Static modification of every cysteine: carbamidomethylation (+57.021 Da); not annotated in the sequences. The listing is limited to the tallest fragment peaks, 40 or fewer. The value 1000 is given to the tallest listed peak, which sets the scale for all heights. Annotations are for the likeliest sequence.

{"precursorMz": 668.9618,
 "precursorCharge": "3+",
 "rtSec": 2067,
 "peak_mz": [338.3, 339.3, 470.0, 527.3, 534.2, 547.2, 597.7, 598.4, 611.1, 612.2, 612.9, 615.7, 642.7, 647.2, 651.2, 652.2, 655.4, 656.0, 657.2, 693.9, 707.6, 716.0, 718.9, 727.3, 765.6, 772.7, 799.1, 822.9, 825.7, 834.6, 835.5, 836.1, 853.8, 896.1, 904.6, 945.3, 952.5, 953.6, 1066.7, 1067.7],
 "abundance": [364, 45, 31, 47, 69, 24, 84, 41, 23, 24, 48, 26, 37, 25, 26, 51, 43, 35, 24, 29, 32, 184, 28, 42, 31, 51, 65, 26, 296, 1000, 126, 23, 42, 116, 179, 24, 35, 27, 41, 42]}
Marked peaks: b15++ 834.6 | y2 338.3 | b15-H2O++ 825.7 | y12++ 716.0 | y15++ 896.1 | b11++ 612.9 | b9++ 527.3 | b6-NH3 655.4 | y9 1067.7 | y8 952.5 | b8++ 470.0 | y13++ 765.6
Best hit: VDFNVPLDDGNITNDYR with a calcium ion in place of two protons (+37.947 Da) (unlocalised) (90%)

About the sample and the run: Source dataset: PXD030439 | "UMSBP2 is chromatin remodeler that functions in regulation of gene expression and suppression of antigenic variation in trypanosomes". In terms of species, the sample is from Trypanosoma brucei. Sample conditions: material: cell lysate; treatment: affinity pull-down with TbUMSBP2 bait; extract: high-salt eluate, SDS-PAGE gel band, tryptic digest. Digest: trypsin. Peptides were fragmented with CID and the spectra were recorded on LTQ Orbitrap. Low-resolution MS/MS; allow 0.5 m/z on fragment masses.